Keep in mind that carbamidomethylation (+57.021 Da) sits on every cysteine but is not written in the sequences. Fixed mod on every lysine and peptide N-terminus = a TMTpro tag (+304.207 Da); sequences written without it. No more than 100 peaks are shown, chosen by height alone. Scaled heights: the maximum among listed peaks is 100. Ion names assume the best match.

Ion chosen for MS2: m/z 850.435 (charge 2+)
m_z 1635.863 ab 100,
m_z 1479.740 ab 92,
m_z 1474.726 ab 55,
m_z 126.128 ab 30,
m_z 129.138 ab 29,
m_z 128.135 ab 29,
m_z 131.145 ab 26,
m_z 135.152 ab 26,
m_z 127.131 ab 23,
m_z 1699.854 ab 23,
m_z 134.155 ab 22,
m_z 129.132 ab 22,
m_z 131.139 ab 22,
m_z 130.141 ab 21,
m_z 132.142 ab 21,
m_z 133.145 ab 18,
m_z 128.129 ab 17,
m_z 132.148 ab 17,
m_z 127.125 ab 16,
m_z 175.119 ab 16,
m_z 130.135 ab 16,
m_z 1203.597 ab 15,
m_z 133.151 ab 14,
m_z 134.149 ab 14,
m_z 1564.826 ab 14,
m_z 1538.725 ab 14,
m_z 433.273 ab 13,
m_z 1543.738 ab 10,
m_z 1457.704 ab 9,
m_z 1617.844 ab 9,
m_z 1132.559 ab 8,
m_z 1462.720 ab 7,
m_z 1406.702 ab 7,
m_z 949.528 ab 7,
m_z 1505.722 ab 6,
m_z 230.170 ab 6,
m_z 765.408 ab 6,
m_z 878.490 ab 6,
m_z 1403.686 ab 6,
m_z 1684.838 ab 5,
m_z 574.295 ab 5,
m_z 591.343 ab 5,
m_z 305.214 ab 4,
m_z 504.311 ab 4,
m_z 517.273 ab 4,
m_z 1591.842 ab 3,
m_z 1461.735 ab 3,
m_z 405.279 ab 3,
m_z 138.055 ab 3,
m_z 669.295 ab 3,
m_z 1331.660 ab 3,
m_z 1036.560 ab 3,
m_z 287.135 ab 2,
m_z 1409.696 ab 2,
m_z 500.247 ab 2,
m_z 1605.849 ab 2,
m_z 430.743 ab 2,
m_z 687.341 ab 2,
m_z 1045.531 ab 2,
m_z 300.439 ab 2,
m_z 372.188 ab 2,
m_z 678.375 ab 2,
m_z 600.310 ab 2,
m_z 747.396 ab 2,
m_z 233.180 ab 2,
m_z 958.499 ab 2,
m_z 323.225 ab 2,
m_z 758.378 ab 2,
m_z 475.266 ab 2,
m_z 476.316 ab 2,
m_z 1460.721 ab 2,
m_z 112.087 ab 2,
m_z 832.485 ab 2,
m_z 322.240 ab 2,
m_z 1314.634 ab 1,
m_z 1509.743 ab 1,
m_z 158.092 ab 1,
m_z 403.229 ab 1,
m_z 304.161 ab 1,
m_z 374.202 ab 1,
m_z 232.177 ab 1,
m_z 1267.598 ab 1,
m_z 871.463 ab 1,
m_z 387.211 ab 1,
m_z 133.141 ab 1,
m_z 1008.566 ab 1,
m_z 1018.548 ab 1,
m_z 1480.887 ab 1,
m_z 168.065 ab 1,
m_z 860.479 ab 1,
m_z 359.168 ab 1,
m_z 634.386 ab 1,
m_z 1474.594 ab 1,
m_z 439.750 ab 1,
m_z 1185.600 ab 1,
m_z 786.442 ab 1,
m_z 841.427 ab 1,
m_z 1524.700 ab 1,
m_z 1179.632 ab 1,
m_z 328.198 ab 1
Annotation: 126.128 is reporter, 129.138 is reporter, 128.135 is reporter, 131.145 is reporter, 135.152 is reporter, 127.131 is reporter, 1699.854 is precursor, 134.155 is reporter, 129.132 is reporter, 131.139 is reporter, 130.141 is reporter, 132.142 is reporter, 133.145 is reporter, 128.129 is reporter, 132.148 is reporter, 127.125 is reporter, 175.119 is y1, 130.135 is reporter, 1203.597 is y12-CH4SO, 133.151 is reporter, 134.149 is reporter, 433.273 is b1, 1132.559 is y11-CH4SO, 949.528 is b7, 765.408 is b5, 878.490 is b6, 591.343 is b3, 305.214 is whole tag, 504.311 is b2, 517.273 is y4, 405.279 is a1, 1036.560 is b8, 287.135 is y2-NH3, 500.247 is y4-NH3, 687.341 is y6-CH4SO, 1045.531 is y10-CH4SO, 678.375 is b4, 600.310 is y5-CH4SO, 747.396 is b5-H2O, 958.499 is y9-CH4SO, 758.378 is y7-CH4SO, 476.316 is a2, 112.087 is imm. R-NH3, 158.092 is y1-NH3, 403.229 is y3, 304.161 is y2, 1267.598 is y12, 871.463 is y8-CH4SO, 133.141 is reporter, 1008.566 is a8, 1018.548 is b8-H2O, 860.479 is b6-H2O, 841.427 is precursor-H2O++
Top hit: QASSSLASM(ox)NVER
Probability correct: 0.99
Competing matches: n/a
Mods: oxidation on M9; Theoretical neutral mass: 1698.8531 Da; Cleavages seen: 12 of 12; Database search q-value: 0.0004; Protein match: Muscular LMNA-interacting protein (MLIP, Q5VWP3); Protein positions: 513-525; Residues whose order the peaks leave open: none

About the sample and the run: Organism of origin: Homo sapiens. Protease used: trypsin. Analysis was carried out on Q Exactive HF-X. The software merged each recognised isotope cluster into one peak at charge 1.